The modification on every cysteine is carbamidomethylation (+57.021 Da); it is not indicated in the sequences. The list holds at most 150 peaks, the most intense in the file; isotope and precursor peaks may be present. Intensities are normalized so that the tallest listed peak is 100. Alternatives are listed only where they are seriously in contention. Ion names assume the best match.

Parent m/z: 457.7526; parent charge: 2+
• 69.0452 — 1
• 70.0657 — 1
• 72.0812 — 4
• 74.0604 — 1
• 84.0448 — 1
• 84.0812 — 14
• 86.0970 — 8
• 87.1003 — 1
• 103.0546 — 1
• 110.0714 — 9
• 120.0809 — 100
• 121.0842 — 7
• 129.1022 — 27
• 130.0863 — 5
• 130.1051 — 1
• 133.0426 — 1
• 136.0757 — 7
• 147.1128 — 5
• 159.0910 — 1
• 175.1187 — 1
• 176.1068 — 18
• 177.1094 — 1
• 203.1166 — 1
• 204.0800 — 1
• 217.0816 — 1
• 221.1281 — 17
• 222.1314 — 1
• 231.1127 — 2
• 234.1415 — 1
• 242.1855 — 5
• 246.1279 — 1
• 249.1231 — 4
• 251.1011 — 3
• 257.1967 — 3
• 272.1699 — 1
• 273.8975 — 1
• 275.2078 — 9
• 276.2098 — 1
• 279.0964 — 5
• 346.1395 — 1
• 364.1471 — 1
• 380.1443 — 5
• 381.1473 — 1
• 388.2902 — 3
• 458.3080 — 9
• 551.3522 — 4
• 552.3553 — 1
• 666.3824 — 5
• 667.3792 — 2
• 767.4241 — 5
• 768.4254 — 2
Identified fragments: 147.11 y_1, 275.21 y_2, 388.29 y_3, 551.35 y_4, 666.38 y_5, 767.42 y_6, 249.12 b_2, 364.15 b_3, 129.10 y_1-H2O, 130.09 y_1-NH3, 257.20 y_2-H2O, 231.11 b_2-H2O, 346.14 b_3-H2O, 221.13 a_2, 217.08 int TD, 242.19 int LK, 251.10 int DY-CO, 279.10 int DY, 380.14 int TDY, 74.06 immonium T, 84.08 immonium K-NH3, 86.10 immonium L/I, 120.08 immonium F, 136.08 immonium Y, 87.10 immonium L/I 13C, 121.08 immonium F 13C, 130.11 y_1-H2O 13C, 222.13 a_2 13C, 276.21 y_2 13C, 381.15 int TDY 13C, 552.36 y_4 13C, 768.43 y_6 13C
Call: FTDYLKK - confident, 99%
Chemical formula: C44H67N9O12; Explained intensity: 82%; Cleavages seen: 6 of 6; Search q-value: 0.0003; Source protein: Venom protein (A0A646QDU8); Protein positions: 153-159; Order not shown by the fragments: none

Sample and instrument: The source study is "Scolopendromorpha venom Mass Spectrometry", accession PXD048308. Conditions of this sample: organism: Hemiscolopendra marginata; material: whole venom; extract: tryptic digest with spiked E. coli protein standards. The peptides come from proteins digested with trypsin. Which instrument? Q Exactive HF.